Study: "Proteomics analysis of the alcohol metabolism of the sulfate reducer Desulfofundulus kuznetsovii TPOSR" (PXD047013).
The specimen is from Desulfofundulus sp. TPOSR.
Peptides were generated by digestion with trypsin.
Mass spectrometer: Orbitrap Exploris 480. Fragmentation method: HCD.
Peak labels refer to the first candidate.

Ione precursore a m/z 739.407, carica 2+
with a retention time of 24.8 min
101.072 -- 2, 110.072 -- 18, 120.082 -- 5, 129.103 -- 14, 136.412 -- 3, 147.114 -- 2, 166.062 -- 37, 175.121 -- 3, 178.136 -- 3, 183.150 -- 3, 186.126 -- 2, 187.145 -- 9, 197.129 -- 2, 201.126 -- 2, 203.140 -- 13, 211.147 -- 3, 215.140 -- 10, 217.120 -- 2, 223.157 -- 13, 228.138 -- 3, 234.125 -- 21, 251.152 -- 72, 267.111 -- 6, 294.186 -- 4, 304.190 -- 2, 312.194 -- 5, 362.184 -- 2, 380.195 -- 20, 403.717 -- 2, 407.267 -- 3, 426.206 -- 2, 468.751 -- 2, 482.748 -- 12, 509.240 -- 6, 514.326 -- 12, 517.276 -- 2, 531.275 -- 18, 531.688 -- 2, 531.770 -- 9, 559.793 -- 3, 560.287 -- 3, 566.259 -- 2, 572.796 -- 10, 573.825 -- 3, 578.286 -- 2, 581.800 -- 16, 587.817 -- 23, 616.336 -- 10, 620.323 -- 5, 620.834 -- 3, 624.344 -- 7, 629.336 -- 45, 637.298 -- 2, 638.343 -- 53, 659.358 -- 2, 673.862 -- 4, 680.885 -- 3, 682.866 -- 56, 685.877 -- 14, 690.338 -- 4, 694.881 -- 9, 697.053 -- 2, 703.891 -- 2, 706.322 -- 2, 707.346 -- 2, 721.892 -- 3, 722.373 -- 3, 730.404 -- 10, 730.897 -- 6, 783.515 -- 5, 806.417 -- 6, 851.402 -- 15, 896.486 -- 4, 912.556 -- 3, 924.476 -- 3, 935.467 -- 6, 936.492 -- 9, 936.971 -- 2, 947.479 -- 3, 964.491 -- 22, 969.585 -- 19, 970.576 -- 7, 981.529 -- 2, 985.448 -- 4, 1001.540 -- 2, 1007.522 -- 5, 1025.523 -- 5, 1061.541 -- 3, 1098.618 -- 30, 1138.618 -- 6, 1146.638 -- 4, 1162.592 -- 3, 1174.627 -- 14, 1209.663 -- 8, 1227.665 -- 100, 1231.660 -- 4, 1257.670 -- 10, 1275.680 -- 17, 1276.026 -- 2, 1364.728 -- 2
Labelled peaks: {"imm(H)": 110.072, "int. IP-CO": 183.150, "int. LT-CO": 187.145, "int. LT-H2O": 197.129, "y2": 203.140, "int. IP": 211.147, "int. LT": 215.140, "a2": 223.157, "b2": 251.152, "int. HE": 267.111, "y3": 304.190, "int. PLT": 312.194, "b3-H2O": 362.184, "b3": 380.195, "b7²⁺": 426.206, "b8²⁺": 482.748, "b4": 509.240, "y5": 514.326, "b9²⁺": 531.275, "b5": 566.259, "b10²⁺": 587.817, "b11-H2O²⁺": 629.336, "b11²⁺": 638.343, "y12-H2O²⁺": 673.862, "y12²⁺": 682.866, "b12-H2O²⁺": 685.877, "b12²⁺": 694.881, "prec-H2O²⁺": 730.404, "prec-NH3²⁺": 730.897, "y7": 783.515, "b7": 851.402, "y8": 912.556, "a8": 936.492, "b8": 964.491, "y9": 969.585, "b9": 1061.541, "y10": 1098.618, "a10": 1146.638, "b10": 1174.627, "y11-H2O": 1209.663, "y11": 1227.665, "b11-H2O": 1257.670, "b11": 1275.680, "y12": 1364.728}
Best hit: IHEEGERIPLTIA, near certain
Mods: none
Molecular formula: C65H108N18O21
Explained intensity: 72%
Cleavages seen: 12 of 12
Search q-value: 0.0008
Neutral mass: 1476.799 Da
Stretches of unproven order: none